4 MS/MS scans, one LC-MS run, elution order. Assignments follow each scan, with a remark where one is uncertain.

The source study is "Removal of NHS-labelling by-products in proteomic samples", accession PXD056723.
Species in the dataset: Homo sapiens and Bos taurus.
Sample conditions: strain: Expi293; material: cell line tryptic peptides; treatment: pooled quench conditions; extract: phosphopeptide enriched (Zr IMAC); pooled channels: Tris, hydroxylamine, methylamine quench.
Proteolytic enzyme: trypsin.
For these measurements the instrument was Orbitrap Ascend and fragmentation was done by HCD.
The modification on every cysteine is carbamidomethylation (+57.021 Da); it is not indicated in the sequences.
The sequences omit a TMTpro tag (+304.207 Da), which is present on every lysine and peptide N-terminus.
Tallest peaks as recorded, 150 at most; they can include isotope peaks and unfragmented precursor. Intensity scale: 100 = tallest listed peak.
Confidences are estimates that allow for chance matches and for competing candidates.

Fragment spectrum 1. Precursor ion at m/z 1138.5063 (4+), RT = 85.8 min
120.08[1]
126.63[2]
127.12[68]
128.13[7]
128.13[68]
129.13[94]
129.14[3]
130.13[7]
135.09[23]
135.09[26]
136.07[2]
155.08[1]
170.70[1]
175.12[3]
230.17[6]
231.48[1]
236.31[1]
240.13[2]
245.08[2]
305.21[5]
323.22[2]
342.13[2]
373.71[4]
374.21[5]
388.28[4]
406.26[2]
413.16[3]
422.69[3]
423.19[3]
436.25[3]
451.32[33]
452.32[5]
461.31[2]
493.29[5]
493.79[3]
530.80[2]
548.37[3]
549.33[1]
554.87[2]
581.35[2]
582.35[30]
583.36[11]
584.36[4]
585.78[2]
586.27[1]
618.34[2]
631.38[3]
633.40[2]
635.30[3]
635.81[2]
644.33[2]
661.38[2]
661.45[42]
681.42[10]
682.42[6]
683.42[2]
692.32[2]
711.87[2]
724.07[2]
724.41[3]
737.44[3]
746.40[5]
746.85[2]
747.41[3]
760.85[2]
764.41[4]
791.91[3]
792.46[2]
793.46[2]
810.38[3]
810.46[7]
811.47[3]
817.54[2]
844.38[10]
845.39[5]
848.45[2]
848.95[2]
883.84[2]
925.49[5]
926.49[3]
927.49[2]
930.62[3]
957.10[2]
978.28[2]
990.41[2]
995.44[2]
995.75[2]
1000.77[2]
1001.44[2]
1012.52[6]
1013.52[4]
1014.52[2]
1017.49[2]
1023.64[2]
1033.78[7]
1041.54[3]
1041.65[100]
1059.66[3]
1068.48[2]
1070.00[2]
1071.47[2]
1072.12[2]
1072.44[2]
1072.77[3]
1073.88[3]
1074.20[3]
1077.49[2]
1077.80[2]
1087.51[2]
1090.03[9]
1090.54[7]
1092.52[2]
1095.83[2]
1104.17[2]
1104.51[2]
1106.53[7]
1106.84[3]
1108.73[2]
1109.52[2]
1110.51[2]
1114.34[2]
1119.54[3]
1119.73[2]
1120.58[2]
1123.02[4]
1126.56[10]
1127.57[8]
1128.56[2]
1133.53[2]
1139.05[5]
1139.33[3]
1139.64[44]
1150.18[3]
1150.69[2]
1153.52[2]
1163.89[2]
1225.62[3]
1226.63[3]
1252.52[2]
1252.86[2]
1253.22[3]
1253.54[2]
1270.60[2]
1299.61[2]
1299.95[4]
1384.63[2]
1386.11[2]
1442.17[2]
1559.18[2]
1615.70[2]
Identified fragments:
y1 +K: 451.32
y2 +M: 582.35
y3 +V: 681.42
y4 +E: 810.46
y5 +D: 925.49
y6 +S: 1012.52
y7 +N: 1126.56
y8 +V: 1225.62
b1 +R: 461.31
b4 +TS[Phospho]D: 844.38
b4++: 422.69
b9++: 635.30
b10++ +N: 692.32
b11++ +H: 760.85
b12++ +V: 810.38
y4-H2O: 792.46
y7-NH3: 1109.52
b3-H3PO4: 631.38
b4-H3PO4: 746.40
b4-H3PO4++: 373.71
b11-H3PO4++: 711.87
immonium Y: 136.07
intact tag: 305.21
tag reporter: 127.12
tag reporter: 128.13
tag reporter: 128.13
tag reporter: 129.13
tag reporter: 129.14
tag reporter: 130.13
b4++ isotope: 423.19
y1 isotope: 452.32
y2 isotope: 583.36
y2 2nd isotope: 584.36
b9++ isotope: 635.81
y3 isotope: 682.42
y3 2nd isotope: 683.42
b4-H3PO4 isotope: 747.41
y4-H2O isotope: 793.46
y4 isotope: 811.47
b4 isotope: 845.39
y5 isotope: 926.49
y6 isotope: 1013.52
y6 2nd isotope: 1014.52
y8 isotope: 1226.63
Proposed peptide: RTS[Phospho]DPSAAVNHVSS[Phospho]TTSLGENYEDDDLVNSDEVMK (prob. 0.15); RTS[Phospho]DPSAAVNHVSSTTS[Phospho]LGENYEDDDLVNSDEVMK (prob. 0.15); RTS[Phospho]DPSAAVNHVS[Phospho]STTSLGENYEDDDLVNSDEVMK (prob. 0.15); RT[Phospho]SDPSAAVNHVSS[Phospho]TTSLGENYEDDDLVNSDEVMK (prob. 0.10)
Localization is not certain.
Neutral mass: 4549.996 Da

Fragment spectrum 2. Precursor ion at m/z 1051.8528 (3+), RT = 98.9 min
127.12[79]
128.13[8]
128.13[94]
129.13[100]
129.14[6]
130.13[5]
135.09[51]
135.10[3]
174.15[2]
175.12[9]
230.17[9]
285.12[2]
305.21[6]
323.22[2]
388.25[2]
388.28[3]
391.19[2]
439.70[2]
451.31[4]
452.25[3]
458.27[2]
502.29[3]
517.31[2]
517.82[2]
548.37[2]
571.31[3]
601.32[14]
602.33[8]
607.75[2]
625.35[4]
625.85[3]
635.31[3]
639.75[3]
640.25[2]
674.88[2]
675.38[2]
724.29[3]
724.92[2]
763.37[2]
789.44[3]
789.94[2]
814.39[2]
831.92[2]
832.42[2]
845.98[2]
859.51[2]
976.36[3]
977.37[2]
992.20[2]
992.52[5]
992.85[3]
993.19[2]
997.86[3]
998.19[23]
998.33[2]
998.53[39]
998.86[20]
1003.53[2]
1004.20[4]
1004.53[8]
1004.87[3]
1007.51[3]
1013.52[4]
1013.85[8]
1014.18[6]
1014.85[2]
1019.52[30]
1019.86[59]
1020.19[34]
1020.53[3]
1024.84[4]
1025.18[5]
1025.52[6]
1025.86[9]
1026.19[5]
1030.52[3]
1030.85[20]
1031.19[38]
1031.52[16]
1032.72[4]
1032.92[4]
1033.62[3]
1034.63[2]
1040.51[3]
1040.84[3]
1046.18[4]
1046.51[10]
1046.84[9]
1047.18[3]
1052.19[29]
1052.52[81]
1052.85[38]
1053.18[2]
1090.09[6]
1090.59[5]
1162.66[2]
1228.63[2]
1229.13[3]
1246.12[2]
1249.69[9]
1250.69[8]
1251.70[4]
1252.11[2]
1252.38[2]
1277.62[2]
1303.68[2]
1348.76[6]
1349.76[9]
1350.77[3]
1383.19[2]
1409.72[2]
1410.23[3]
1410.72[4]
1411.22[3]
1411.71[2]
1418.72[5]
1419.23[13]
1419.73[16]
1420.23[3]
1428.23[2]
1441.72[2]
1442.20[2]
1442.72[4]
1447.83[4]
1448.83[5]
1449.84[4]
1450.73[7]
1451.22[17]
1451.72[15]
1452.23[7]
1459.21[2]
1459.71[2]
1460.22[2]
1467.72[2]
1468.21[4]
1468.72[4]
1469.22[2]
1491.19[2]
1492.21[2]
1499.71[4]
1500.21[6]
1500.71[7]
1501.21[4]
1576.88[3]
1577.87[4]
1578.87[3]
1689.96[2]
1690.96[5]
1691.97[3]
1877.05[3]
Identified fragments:
y1 +R: 175.12
y3 +SE: 391.19
y5 +PL: 601.32
y6 +K: 1033.62
y6++: 517.31
y7 +E: 1162.66
y8 +S: 1249.69
y8++: 625.35
y9 +V: 1348.76
y9++: 674.88
y10 +V: 1447.83
y11 +E: 1576.88
y12 +L: 1689.96
b1 +M[Oxidation]: 452.25
b5: 976.36
b2-CH4SO: 502.29
b3-H3PO4: 635.31
b4-H3PO4: 763.37
precursor-CH4SO+++: 1030.52
precursor-NH3+++: 1046.18
intact tag: 305.21
tag reporter: 127.12
tag reporter: 128.13
tag reporter: 128.13
tag reporter: 129.13
tag reporter: 129.14
tag reporter: 130.13
y6++ isotope: 517.82
y5 isotope: 602.33
y9++ isotope: 675.38
b5 isotope: 977.37
y6 isotope: 1034.63
precursor-NH3+++ isotope: 1046.51
precursor-NH3+++ 2nd isotope: 1046.84
precursor-NH3+++ 3rd isotope: 1047.18
y8 isotope: 1250.69
y8 2nd isotope: 1251.70
y9 isotope: 1349.76
y9 2nd isotope: 1350.77
y10 isotope: 1448.83
y10 2nd isotope: 1449.84
Proposed peptide: M[Oxidation]NS[Phospho]QDSNTSVLEVVSEKPLSER (prob. 0.99)
Modifications: oxidation on M1 and phosphorylation on S3; Calculated mass: 3152.5558 Da; Backbone bonds with an ion: 12 of 21; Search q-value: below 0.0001; Neutral mass: 3152.537 Da

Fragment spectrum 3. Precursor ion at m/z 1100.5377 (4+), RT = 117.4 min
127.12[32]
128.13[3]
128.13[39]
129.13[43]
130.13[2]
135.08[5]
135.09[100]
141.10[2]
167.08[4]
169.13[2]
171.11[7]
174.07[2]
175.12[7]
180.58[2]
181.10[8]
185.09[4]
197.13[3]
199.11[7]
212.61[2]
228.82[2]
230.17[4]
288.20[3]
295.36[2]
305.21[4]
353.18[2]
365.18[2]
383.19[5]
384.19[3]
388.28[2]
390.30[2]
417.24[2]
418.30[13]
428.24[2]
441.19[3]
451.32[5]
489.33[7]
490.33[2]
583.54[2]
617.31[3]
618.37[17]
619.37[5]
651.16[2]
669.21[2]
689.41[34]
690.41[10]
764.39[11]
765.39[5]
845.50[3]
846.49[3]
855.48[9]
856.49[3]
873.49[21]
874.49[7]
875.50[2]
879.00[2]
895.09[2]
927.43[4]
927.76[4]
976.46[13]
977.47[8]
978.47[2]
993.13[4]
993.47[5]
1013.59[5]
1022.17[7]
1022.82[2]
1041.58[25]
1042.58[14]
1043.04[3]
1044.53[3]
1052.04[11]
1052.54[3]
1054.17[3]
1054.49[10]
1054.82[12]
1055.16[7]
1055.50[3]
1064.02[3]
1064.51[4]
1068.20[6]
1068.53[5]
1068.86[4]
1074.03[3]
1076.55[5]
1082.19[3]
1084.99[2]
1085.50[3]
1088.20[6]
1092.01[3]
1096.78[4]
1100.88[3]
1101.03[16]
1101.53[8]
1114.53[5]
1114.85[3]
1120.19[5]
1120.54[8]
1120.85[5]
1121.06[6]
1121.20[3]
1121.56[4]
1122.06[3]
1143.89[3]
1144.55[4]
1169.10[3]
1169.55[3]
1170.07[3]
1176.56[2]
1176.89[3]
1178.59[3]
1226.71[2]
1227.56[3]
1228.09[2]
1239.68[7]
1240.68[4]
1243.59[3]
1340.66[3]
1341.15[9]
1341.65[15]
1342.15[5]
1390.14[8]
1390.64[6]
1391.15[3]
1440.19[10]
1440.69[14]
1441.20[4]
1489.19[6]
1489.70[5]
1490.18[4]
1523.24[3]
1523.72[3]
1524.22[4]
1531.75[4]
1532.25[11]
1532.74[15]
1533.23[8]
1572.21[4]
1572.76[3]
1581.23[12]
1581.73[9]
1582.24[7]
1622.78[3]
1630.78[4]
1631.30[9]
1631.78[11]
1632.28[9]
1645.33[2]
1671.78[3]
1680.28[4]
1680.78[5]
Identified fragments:
y1 +R: 175.12
y2 +L: 288.20
y3 +E: 417.24
y5 +AE: 617.31
y6 +F: 764.39
y8 +PD: 976.46
y21++: 1169.55
y31+++: 1120.19
b1 +L: 418.30
b2 +A: 489.33
b3 +E: 618.37
b4 +A: 689.41
b6 +PS: 873.49
b8 +PA: 1041.58
b10 +PT: 1239.68
y20-H3PO4++: 1064.02
y25-H3PO4++: 1340.66
y29-H3PO4++: 1531.75
y29-NH3++: 1572.21
y31-H3PO4++: 1630.78
b6-H2O: 855.48
a1: 390.30
a6: 845.50
a8: 1013.59
internal PS-H2O: 167.08
internal PV-CO: 169.13
internal LG: 171.11
internal PT-H2O: 181.10
internal PS: 185.09
internal PV: 197.13
internal PT: 199.11
internal APSP: 353.18
internal PTPS: 383.19
internal PVED: 441.19
intact tag: 305.21
tag reporter: 127.12
tag reporter: 128.13
tag reporter: 128.13
tag reporter: 129.13
tag reporter: 130.13
internal PTPS isotope: 384.19
b2 isotope: 490.33
b3 isotope: 619.37
b4 isotope: 690.41
y6 isotope: 765.39
b6-H2O isotope: 856.49
b6 isotope: 874.49
b6 2nd isotope: 875.50
y8 isotope: 977.47
y8 2nd isotope: 978.47
b8 isotope: 1042.58
b10 isotope: 1240.68
y29-H3PO4++ isotope: 1532.25
y29-H3PO4++ 2nd isotope: 1532.74
y29-H3PO4++ 3rd isotope: 1533.23
Proposed peptide: LAEAPSPAPTPSPTPVEDLGPQTSTSPGRLS[Phospho]PDFAEELR (prob. 0.40); LAEAPSPAPTPSPTPVEDLGPQTSTS[Phospho]PGRLSPDFAEELR (prob. 0.35); LAEAPSPAPTPSPTPVEDLGPQTS[Phospho]TSPGRLSPDFAEELR (prob. 0.10); LAEAPSPAPTPSPTPVEDLGPQT[Phospho]STSPGRLSPDFAEELR (prob. 0.05)
Localization is not certain.
Neutral mass: 4398.122 Da

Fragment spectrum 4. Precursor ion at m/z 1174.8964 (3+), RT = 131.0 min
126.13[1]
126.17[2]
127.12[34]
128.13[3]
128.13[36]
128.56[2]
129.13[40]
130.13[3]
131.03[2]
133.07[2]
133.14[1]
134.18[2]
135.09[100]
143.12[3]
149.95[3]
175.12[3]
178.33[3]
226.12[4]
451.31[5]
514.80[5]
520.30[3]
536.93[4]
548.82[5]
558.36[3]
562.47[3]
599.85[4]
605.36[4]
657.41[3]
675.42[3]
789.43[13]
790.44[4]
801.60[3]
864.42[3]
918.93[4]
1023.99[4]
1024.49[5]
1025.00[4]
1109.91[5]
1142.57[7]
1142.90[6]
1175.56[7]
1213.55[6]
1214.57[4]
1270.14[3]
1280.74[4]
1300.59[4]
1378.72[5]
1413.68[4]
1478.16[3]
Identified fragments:
y1 +R: 175.12
y7: 864.42
y10 +PHD: 1213.55
y11 +S: 1300.59
b3 +ASG: 520.30
b11: 1378.72
y17-H3PO4++: 918.93
y19-H3PO4++: 1023.99
b6-H3PO4: 789.43
b11-H3PO4: 1280.74
internal PGA: 226.12
tag reporter: 126.13
tag reporter: 127.12
tag reporter: 128.13
tag reporter: 128.13
tag reporter: 129.13
tag reporter: 130.13
tag reporter: 133.14
b6-H3PO4 isotope: 790.44
y19-H3PO4++ isotope: 1024.49
y10 isotope: 1214.57
Proposed peptide: ASGSLS[Phospho]PPILAPLS[Phospho]PGAEISPHDLSLESCR (prob. 0.80); ASGS[Phospho]LSPPILAPLS[Phospho]PGAEISPHDLSLESCR (prob. 0.05)
Localization is not certain.
Neutral mass: 3521.667 Da